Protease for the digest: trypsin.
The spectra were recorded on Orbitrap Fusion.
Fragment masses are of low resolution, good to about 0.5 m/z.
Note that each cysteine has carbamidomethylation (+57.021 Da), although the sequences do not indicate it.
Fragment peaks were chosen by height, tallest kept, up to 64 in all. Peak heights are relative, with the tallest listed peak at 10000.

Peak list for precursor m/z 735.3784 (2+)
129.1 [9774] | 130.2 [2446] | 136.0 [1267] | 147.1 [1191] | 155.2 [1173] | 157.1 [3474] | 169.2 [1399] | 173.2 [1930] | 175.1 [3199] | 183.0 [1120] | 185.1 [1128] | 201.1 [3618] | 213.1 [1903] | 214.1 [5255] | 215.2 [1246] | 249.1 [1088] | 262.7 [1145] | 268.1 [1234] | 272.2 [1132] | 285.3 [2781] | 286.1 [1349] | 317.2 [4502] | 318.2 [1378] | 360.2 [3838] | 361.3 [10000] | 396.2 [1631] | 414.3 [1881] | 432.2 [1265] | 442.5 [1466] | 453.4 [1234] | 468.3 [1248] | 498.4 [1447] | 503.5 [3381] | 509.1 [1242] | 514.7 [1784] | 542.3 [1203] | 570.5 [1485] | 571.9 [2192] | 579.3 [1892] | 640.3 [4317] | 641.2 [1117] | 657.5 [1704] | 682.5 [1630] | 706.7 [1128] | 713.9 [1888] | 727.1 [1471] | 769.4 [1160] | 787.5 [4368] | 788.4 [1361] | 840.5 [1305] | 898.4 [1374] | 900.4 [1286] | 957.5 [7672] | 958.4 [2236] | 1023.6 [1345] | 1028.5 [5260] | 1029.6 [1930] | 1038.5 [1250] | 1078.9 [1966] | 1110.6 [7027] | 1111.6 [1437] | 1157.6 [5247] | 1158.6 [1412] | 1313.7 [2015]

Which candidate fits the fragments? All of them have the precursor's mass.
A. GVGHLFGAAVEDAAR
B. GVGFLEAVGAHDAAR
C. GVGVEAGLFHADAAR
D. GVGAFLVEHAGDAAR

C, that is, GVGVEAGLFHADAAR.

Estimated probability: 99%
Fragment matches:
175.1: y1
317.2: y3
432.2: y4
503.5: y5
640.3: y6
787.5: y7
900.4: y8
957.5: y9
1028.5: y10
1157.6: y11
579.3: y11²⁺
1313.7: y13
657.5: y13²⁺
157.1: b2
214.1: b3
1038.5: b11
769.4: y7-H2O
129.1: a2
285.3: a4
570.5: y11-H2O²⁺ or b7
641.2: y6+i
788.4: y7+i
958.4: y9+i
1029.6: y10+i
1158.6: y11+i